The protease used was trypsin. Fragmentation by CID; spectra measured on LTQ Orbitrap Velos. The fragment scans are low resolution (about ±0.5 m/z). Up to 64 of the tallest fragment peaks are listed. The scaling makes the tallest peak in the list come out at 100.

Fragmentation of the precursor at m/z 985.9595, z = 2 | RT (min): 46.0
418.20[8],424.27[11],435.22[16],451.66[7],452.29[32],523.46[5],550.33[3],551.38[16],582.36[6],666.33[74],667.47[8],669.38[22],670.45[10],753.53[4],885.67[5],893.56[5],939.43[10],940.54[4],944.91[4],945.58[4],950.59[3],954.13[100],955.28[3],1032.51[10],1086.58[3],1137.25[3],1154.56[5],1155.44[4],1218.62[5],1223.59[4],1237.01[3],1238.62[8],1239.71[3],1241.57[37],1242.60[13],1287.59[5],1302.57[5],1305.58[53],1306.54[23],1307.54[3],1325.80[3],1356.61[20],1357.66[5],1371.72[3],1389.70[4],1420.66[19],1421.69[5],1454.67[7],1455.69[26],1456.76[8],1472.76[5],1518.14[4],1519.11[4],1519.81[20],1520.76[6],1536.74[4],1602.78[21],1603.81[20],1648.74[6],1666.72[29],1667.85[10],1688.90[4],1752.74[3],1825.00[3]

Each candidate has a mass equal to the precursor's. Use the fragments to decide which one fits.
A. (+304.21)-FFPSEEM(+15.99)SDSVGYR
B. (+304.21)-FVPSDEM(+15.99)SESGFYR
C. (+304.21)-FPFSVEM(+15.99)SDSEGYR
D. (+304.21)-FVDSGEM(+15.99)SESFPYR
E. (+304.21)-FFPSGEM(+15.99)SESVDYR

It is D, (+304.21)-FVDSGEM(+15.99)SESFPYR. How many b and y ions does each candidate match? 2 for A, 4 for B, 2 for C, 18 for D and 3 for E.

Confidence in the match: 99%
Ion assignments: 435.22 y3 +PYR, 582.36 y4 +F, 669.38 y5 +S, 1032.51 y8 +M(+15.99)SE, 1218.62 y10 +GE, 1305.58 y11 +S, 1420.66 y12 +D, 1519.81 y13 +V, 452.29 b1 +(+304.21)-F, 551.38 b2 +V, 666.33 b3 +D, 753.53 b4 +S, 939.43 b6 +GE, 1086.58 b7 +M(+15.99), 1302.57 b9 +SE, 1389.70 b10 +S, 1536.74 b11 +F, 418.20 y3-NH3, 1287.59 y11-H2O, 1371.72 b10-H2O, 424.27 a1, 523.46 a2, 667.47 b3 M+1, 670.45 y5 M+1, 940.54 b6 M+1, 1306.54 y11 M+1, 1421.69 y12 M+1, 1520.76 y13 M+1